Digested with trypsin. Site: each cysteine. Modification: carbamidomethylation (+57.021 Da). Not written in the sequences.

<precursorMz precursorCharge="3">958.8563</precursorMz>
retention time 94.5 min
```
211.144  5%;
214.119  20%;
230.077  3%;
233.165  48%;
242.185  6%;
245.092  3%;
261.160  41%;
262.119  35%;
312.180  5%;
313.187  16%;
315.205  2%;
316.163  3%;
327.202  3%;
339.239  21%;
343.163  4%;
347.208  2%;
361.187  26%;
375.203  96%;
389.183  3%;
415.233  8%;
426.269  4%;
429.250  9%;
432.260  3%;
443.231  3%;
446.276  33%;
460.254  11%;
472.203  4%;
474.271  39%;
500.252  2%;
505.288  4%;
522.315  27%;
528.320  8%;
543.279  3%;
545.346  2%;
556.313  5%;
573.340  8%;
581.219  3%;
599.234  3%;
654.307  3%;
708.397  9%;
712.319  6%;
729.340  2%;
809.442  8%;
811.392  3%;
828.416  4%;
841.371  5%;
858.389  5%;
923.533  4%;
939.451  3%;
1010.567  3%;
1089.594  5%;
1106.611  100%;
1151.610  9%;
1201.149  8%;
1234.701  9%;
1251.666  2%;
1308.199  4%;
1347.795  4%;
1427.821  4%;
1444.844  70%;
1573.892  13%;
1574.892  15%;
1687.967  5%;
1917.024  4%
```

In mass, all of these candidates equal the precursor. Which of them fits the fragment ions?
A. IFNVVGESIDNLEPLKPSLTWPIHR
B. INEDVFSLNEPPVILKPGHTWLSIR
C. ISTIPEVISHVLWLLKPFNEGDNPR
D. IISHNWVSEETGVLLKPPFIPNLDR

A, namely IFNVVGESIDNLEPLKPSLTWPIHR. b and y ions matched: 16 for A, 1 for B, 0 for C and 0 for D.

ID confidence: high, 99%
Matched peaks: y9 = 1106.611, b3 = 375.203, y12 = 1444.844, a2 = 233.165, b2 = 261.160, b4 = 474.271, int. FN = 262.119, a4 = 446.276, y4 = 522.315, int. FNV = 361.187, int. PLK = 339.239, int. NV = 214.119, int. NVV = 313.187, y13 iso1 = 1574.892, y13 = 1573.892, int. FNVV = 460.254, y5 = 708.397, y20(2+) = 1151.610, y10 = 1234.701, y21(2+) = 1201.149, b5 = 573.340, y6 = 809.442, int. LK = 242.185, y2 = 312.180, int. PL = 211.144, y9-NH3 = 1089.594, b5-NH3 = 556.313, int. LKPS = 426.269, int. IDN = 343.163, y8(2+) = 505.288, int. DNLE = 472.203, y12-NH3 = 1427.821, y11 = 1347.795, int. DN = 230.077, a5 = 545.346, a3 = 347.208